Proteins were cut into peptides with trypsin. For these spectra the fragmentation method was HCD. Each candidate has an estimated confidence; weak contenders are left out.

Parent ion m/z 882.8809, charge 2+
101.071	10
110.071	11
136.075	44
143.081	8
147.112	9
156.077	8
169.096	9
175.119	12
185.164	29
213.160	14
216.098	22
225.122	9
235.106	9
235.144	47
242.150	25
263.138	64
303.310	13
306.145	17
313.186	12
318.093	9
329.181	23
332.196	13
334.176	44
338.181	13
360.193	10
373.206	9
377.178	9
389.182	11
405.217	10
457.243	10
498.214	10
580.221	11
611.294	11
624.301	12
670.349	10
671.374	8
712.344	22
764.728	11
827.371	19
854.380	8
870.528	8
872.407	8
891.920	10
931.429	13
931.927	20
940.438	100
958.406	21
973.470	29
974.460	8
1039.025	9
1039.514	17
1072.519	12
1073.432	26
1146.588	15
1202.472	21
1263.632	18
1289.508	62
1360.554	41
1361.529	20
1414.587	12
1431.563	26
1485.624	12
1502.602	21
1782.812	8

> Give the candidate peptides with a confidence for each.
- VYAAASEDMDTLC(+57.02)YR	almost certain

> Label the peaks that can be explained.
263.14 = b(2), 1289.51 = y(10), 235.14 = a(2), 334.18 = b(3), 136.08 = imm(Y), 1360.55 = y(11), 1431.56 = y(12), 1073.43 = y(8), 712.34 = y(5), 958.41 = y(7), 1502.60 = y(13), 1202.47 = y(9), 827.37 = y(6), 306.15 = internal YAA, 338.18 = y(2), 1485.62 = y(13)-17, 175.12 = y(1), 1414.59 = y(12)-17, 611.29 = y(4), 405.22 = b(4), 498.21 = y(3), 377.18 = internal YAAA, 235.11 = internal YA, 143.08 = internal AA

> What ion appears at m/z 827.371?
m/z 827.371 represents y(6), namely the last 6 residues (DTLCYR), charge 1+.

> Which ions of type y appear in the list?
y1, y2, y3, y4, y5, y6, y7, y8, y9, y10, y11, y12 and y13.

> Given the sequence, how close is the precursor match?
The calculated m/z comes out at 882.8820, for an error of -1.3 ppm.